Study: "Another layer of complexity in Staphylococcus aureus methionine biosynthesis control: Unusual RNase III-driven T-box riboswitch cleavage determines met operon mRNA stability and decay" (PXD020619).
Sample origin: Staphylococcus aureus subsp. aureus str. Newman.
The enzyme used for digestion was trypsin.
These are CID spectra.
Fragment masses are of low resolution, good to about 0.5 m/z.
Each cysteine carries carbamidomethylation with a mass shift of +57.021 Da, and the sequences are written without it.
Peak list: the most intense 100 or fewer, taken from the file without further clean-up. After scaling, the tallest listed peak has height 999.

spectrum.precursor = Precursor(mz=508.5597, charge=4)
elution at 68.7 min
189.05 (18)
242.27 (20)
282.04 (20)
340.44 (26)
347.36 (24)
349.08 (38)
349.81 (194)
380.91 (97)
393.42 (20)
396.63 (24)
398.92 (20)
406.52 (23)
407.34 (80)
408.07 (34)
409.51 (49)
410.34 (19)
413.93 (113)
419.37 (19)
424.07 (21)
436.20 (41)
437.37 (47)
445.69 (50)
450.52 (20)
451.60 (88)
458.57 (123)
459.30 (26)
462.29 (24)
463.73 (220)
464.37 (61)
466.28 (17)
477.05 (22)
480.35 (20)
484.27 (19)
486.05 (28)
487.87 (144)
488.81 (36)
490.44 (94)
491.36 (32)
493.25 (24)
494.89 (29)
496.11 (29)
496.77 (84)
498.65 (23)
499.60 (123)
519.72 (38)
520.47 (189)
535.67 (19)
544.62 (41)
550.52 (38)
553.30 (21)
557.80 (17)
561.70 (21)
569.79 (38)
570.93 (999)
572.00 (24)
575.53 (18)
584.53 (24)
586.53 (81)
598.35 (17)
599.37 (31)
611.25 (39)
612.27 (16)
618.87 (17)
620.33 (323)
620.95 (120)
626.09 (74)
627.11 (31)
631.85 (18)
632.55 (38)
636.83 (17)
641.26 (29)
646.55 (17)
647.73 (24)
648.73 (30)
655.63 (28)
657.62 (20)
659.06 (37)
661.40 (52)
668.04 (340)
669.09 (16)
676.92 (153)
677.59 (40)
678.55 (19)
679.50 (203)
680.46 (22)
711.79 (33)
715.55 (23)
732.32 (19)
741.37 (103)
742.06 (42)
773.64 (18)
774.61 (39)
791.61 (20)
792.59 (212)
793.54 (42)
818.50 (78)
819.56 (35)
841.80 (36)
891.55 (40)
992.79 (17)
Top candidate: K(+8.01)VNSLEIVTLLDK(+8.01)PNR(+10.01)R(+10.01) (99%)
Modified residues: a heavy SILAC label on K1, a heavy SILAC label on K13, a heavy SILAC label on R16 and a heavy SILAC label on R17
Theoretical neutral mass: 2030.2086 Da
Precursor mass error: +0.5 ppm
Share of listed intensity explained: 47%
Bond coverage: 8 of 16
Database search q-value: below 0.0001
Organism: Staphylococcus aureus
Measured neutral mass: 2030.210 Da
Peak labels: 349.81 is y5^2+; 463.73 is y7^2+ +LD; 520.47 is y8^2+ +L; 570.93 is y9^2+ +T; 620.33 is y10^2+ +V; 676.92 is y11^2+ +I; 741.37 is y12^2+ +E; 437.37 is b4; 550.52 is b5 +L; 679.50 is b6 +E; 792.59 is b7 +I; 891.55 is b8 +V; 496.77 is b9^2+ +T; 487.87 is b9-H2O^2+; 680.46 is b6 iso1; 793.54 is b7 iso1